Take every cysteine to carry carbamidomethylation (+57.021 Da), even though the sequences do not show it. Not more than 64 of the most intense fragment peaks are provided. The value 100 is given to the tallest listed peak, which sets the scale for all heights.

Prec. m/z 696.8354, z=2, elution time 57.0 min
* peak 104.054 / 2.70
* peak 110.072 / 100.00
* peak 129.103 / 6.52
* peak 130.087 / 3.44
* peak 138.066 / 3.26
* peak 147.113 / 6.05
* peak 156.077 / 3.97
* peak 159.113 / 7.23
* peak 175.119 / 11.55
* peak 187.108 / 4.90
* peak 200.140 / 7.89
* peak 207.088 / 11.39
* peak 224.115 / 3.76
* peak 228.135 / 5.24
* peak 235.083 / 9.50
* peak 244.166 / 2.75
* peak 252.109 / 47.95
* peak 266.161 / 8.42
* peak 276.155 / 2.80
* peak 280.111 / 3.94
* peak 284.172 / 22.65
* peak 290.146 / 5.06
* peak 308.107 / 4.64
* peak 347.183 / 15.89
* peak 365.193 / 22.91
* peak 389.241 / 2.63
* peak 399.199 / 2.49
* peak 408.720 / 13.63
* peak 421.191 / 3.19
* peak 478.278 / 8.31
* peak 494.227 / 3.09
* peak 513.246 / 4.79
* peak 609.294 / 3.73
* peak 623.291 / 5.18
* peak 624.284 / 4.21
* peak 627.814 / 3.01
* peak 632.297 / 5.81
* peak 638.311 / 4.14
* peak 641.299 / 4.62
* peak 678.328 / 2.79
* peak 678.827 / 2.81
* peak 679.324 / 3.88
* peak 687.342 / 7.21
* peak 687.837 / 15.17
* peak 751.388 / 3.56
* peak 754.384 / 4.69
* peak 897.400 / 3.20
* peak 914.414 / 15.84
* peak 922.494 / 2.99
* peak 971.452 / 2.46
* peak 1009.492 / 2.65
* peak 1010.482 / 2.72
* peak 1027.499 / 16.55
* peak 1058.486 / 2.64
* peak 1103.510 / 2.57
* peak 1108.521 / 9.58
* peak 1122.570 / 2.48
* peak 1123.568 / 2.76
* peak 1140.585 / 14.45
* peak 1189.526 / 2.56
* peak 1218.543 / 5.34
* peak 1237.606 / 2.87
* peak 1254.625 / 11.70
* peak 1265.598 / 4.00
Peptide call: HNIICLQNDHK with an M+1 precursor
Confidence in the match: 90%
Could also be: none in contention
Modified residues: only the fixed ones
Matched intensity: 74%
Bonds covered: 10 of 10
Source protein: 26S proteasome non-ATPase regulatory subunit 9 (PSMD9, O00233)
Protein's organism: Homo sapiens
Order not shown by the fragments: none
Assigned peaks: 147.113 = y1; 284.172 = y2; 399.199 = y3; 513.246 = y4; 641.299 = y5; 754.384 = y6; 914.414 = y7; 1027.499 = y8; 1140.585 = y9; 1254.625 = y10; 627.814 = y10(2+); 252.109 = b2; 365.193 = b3; 478.278 = b4; 638.311 = b5; 751.388 = b6; 1108.521 = b9; 623.291 = b10(2+); 129.103 = y1-18; 130.087 = y1-17; 266.161 = y2-18; 1009.492 = y8-18; 1122.570 = y9-18; 1237.606 = y10-17; 235.083 = b2-17; 347.183 = b3-18; 224.115 = a2; 687.342 = p-18(2+); 687.837 = p-17(2+); 200.140 = internal-NI-28; 228.135 = internal-NI; 110.072 = H immonium; 1123.568 = y9-18 13C

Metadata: Biological source: Homo sapiens. Conditions of this sample: material: cell line; strain: TOV112D. Protein digestion was performed with trypsin. Acquired with HCD fragmentation.